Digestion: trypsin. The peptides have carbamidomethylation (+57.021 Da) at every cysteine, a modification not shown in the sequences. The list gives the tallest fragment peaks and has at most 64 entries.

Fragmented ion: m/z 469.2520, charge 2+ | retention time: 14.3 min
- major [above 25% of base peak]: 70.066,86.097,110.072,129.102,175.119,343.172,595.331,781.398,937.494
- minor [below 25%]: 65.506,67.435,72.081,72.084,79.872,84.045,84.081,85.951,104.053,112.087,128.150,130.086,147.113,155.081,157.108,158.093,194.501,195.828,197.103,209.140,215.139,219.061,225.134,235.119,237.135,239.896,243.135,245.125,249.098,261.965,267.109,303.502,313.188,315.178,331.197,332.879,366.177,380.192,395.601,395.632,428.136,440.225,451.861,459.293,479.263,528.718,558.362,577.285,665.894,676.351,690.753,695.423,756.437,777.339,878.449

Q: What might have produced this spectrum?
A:
- RGEPHVSR - 99%

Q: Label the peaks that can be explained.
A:
70.066	P immonium
72.081	V immonium
84.045	E-H2O immonium
110.072	H immonium
112.087	R-NH3 immonium
157.108	y1-H2O+
158.093	y1-NH3+
175.119	y1+
197.103	b2-NH3+
245.125	y2-NH3+
315.178	a3+
343.172	b3+
440.225	b4+
577.285	b5+
595.331	y5+
676.351	b6+
781.398	y7+
937.494	p+
Probable second peptide in the scan: IEHVKPSK (2+), giving y1+ 147.113, b2+ 243.135, y3+ 331.197, b3+ 380.192, y4+ 459.293, b4+ 479.263, y5+ 558.362, y6+ 695.423